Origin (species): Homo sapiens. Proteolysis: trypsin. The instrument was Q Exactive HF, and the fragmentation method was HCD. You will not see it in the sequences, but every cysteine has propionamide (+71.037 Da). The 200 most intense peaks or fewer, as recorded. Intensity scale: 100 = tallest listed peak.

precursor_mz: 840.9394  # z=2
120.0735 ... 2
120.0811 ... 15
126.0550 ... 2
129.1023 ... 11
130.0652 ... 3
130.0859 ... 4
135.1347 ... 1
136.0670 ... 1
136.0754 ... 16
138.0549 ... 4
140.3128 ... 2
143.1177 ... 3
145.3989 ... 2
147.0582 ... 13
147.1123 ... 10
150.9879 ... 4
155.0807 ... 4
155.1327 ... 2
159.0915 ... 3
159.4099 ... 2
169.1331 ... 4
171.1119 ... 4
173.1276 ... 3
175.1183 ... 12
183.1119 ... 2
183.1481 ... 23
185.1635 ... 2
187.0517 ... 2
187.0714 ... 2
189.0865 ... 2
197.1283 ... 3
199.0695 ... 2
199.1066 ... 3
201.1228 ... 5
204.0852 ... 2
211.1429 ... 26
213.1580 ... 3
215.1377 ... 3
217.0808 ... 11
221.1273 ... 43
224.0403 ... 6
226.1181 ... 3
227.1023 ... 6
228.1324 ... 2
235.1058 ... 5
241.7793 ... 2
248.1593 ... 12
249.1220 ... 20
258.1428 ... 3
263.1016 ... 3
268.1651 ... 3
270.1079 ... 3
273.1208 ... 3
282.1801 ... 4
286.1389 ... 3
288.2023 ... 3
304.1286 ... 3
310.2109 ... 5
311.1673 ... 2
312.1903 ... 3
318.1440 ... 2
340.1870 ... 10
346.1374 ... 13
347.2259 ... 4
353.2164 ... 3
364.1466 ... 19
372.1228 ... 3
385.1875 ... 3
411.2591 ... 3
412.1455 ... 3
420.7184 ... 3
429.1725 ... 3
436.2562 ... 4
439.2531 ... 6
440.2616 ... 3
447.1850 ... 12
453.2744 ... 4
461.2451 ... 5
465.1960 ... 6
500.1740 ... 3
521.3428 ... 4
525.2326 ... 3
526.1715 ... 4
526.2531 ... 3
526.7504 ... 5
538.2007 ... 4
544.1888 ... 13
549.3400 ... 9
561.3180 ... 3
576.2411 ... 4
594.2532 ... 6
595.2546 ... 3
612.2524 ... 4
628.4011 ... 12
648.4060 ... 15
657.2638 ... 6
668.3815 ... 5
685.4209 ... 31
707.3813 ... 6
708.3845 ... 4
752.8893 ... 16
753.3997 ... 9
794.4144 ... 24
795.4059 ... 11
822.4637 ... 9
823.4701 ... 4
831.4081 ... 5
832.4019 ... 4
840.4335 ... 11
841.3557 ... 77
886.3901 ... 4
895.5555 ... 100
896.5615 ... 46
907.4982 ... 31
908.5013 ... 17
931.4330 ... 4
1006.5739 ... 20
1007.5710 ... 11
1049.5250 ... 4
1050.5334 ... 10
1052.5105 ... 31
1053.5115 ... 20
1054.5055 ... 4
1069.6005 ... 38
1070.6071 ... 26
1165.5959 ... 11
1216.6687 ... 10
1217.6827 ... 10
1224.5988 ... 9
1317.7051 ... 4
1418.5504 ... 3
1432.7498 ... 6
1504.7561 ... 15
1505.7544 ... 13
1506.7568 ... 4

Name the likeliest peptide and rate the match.
TFDTFCPLGPALVTK (prob. 99%)

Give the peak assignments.
- y1+, 147.1123
- y2+, 248.1593
- y3+, 347.2259
- y6+, 628.4011
- y7+, 685.4209
- y9+, 895.5555
- y10+, 1069.6005
- y11+, 1216.6687
- y12+, 1317.7051
- y13+, 1432.7498
- b2+, 249.1220
- b3+, 364.1466
- b4+, 465.1960
- y1-H2O+, 129.1023
- y1-NH3+, 130.0859
- b3-H2O+, 346.1374
- b4-H2O+, 447.1850
- b5-H2O+, 594.2532
- a2+, 221.1273
- internal GPA, 226.1181
- internal PLG, 268.1651
- internal PAL, 282.1801
- internal CPL, 385.1875
- internal PLGPA, 436.2562
- internal PLGPAL, 549.3400
- immonium F, 120.0811
- b5-H2O+ M+1, 595.2546
- y9+ M+1, 896.5615
- y10+ M+1, 1070.6071
- y11+ M+1, 1217.6827